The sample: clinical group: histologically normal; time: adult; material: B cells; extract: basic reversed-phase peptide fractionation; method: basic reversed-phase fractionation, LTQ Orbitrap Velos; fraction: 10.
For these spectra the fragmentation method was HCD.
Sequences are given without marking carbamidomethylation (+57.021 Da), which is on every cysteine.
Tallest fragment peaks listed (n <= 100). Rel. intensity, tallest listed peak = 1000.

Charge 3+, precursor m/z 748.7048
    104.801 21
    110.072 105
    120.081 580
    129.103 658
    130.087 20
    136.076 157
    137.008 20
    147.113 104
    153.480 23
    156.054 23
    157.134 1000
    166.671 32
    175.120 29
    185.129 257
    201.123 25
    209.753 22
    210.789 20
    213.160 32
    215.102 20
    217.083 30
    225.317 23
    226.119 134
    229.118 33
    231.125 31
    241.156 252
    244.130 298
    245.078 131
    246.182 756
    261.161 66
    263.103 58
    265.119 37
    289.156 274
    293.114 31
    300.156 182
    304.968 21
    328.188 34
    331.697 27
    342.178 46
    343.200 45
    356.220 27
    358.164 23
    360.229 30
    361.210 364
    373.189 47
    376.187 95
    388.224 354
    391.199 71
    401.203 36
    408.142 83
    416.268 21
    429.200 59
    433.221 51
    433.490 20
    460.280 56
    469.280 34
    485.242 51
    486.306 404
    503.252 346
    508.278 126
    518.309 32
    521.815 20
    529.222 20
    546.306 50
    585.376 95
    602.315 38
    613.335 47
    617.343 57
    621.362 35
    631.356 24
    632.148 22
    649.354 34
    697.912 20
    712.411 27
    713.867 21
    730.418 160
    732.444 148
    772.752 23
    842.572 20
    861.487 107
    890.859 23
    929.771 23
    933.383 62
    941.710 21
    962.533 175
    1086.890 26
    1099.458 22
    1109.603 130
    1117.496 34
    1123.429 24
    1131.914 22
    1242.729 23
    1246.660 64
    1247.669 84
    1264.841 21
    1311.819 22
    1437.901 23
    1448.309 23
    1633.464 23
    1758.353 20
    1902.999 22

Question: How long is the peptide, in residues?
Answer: It contains 18 residues.

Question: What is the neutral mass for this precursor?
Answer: In daltons, 2243.093, from (m/z − 1.00728) × 3.

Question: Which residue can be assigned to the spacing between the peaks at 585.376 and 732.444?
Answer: The peaks are 147.068 apart, matching phenylalanine (F) with residue mass 147.068.

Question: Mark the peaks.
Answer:
486.306	y4
585.376	y5 +V
732.444	y6 +F
861.487	y7 +E
962.533	y8 +T
1109.603	y9 +F
1246.660	y10 +H
185.129	b2 +AL
300.156	b3 +D
429.200	b4 +E
469.280	y4-NH3
546.306	y9-H2O++
1117.496	b9-H2O
157.134	a2
401.203	a4
358.164	int(LDE)
376.187	int(EFV)
408.142	int(DEY)
110.072	Imm-H
120.081	Imm-F
136.076	Imm-Y
1247.669	y10 M+1

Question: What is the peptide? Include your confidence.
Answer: ALDEYYDKHFTEFVPLRT
Est. probability: 0.99

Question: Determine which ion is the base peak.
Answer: Peak at m/z 157.134, assigned a2: the first 2 residues (AL), charge 1+, minus CO.

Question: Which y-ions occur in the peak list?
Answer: y4, y5, y6, y7, y8, y9 and y10.